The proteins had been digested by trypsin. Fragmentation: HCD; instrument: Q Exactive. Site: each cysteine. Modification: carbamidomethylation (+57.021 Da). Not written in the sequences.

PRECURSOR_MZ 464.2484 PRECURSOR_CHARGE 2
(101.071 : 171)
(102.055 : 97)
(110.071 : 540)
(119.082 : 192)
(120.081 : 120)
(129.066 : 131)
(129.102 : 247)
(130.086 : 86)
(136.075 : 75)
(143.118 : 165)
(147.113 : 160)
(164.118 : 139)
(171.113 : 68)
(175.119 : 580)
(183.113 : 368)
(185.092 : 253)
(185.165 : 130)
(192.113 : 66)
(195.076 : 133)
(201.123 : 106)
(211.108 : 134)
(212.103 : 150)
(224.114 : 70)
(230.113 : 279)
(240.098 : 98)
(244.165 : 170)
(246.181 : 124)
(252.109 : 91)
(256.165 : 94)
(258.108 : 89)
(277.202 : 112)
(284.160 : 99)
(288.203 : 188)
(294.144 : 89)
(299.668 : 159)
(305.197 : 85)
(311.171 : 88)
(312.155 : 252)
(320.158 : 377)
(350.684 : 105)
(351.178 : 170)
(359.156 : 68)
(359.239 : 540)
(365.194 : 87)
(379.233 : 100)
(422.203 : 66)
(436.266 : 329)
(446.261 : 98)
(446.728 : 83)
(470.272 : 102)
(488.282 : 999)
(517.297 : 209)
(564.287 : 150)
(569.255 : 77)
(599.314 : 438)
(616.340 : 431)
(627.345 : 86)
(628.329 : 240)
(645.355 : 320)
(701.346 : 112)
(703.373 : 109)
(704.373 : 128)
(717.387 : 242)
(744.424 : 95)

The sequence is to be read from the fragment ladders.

For the precursor at m/z 464.2484 in charge state 2+, the neutral mass is 926.482 Da.

In the y series, reading runs from the C-terminus and begins at water plus a proton (19.018):
y1 175.119: +156.101 = R
y2 288.203: +113.084 = L/I
y3 359.239: +71.036 = A
y4 488.282: +129.043 = E
y5 616.340: +128.058 = Q
y6 717.387: +101.047 = T
Remainder from the last y ion to MH+: 210.10 = unidentified residues

b series, read from the N-terminus, beginning at a proton (1.007):
b? 211.108: +210.101 = unidentified residues
b? 312.155: +101.047 = T
b? 569.255: +257.100 = a gap, perhaps A + W, or C(+57.02) + P, or E + Q
Subtracting water and the last b ion from MH+: 340.22 = unidentified residues

What the steps support is [210.101 Da]TQEALR; they leave the rest open. Read L as L or I.

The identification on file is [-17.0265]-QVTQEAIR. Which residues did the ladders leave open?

210.101 Da is [-17.0265]-QV, whose residues add up to 210.100.
Total: 926.482 Da calculated, 926.482 Da from the precursor.

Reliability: secure
Fragment assignments:
175.12 → y1
288.20 → y2
359.24 → y3
488.28 → y4
616.34 → y5
717.39 → y6
211.11 → b2
312.16 → b3
569.26 → b5
470.27 → y4-H2O
599.31 → y5-NH3
299.67 → y5-H2O++
350.68 → y6-NH3++
294.14 → b3-H2O
422.20 → b4-H2O
183.11 → a2
284.16 → a3
201.12 → int(VT)
212.10 → int(TQ-H2O)
230.11 → int(TQ)
240.10 → int(QE-H2O)
258.11 → int(QE)
359.16 → int(TQE)
101.07 → immonium Q
102.06 → immonium E